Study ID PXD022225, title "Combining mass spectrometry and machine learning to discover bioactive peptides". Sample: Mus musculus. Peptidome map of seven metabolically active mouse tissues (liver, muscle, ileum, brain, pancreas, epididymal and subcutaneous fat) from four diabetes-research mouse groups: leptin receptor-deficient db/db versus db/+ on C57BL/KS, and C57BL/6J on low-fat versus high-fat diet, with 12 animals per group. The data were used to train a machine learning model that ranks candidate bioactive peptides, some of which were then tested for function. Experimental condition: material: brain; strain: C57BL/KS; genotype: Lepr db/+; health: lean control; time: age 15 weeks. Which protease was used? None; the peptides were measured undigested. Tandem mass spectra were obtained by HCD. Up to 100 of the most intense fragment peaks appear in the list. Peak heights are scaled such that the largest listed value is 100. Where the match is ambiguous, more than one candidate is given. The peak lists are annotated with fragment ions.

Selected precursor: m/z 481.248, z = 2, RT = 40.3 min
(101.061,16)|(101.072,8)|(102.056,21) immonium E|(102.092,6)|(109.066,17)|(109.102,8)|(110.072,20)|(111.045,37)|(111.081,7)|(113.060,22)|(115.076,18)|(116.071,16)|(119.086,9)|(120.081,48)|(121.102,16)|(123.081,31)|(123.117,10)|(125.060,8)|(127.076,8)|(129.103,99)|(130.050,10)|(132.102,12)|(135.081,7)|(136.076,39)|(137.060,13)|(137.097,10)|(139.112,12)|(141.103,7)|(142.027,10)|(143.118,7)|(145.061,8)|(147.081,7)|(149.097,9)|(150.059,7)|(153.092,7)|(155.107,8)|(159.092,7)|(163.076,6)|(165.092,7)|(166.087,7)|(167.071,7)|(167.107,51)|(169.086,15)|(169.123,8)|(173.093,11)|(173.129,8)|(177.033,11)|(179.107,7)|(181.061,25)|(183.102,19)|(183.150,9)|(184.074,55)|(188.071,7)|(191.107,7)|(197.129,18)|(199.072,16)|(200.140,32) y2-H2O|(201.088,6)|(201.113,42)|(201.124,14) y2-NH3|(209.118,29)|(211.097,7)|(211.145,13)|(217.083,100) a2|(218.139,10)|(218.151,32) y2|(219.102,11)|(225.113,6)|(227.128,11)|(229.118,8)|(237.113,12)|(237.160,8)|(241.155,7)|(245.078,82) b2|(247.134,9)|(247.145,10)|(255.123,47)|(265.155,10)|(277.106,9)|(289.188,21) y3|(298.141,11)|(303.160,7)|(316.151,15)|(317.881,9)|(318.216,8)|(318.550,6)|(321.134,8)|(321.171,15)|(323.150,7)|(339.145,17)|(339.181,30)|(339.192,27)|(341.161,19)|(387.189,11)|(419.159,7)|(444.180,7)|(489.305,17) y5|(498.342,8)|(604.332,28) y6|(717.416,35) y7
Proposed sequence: DELDSIAKA
Chance of being right: 99%
Could also be: none close
PTMs: none
Molecular formula: C40H68N10O17
Explained intensity: 22%
Protein's organism: Mus musculus
Neutral mass: 960.481 Da
Residues the ladder does not order: D1-E2, S5-I6, K8-A9